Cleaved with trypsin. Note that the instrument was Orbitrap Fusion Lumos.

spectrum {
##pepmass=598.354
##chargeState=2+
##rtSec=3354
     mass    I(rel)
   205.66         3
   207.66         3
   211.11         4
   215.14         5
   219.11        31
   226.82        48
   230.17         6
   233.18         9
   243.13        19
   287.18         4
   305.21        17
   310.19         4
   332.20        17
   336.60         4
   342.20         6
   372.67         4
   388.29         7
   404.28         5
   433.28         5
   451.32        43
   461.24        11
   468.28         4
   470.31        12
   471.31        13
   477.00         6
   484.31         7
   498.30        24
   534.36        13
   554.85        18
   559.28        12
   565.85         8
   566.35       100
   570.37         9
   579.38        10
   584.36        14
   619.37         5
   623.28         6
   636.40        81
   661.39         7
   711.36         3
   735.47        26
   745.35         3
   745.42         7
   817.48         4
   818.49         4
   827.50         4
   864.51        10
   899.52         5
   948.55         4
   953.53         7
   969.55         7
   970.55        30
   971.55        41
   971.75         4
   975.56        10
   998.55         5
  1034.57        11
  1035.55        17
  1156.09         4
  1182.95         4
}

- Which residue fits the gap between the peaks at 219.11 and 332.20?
  With a residue mass of 113.08, leucine or isoleucine (L/I) matches the gap of 113.09.

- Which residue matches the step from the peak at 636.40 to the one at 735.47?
  The gap comes to 99.07. The residue that fits is valine (V), residue mass 99.07.

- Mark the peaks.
  451.32	y1
579.38	y2
636.40	y3
735.47	y4
864.51	y5
219.11	b2
332.20	b3
461.24	b4
619.37	y3-17
342.20	internal-IEV
305.21	tag ion

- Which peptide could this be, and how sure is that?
  AFIEVGQK(tmtpro) - very high, 99%

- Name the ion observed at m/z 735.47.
  At m/z 735.47 the ion is y4, which denotes the last 4 residues (VGQK), charge 1+.

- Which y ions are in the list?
  y1, y2, y3, y4 and y5.

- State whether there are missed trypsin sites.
  No.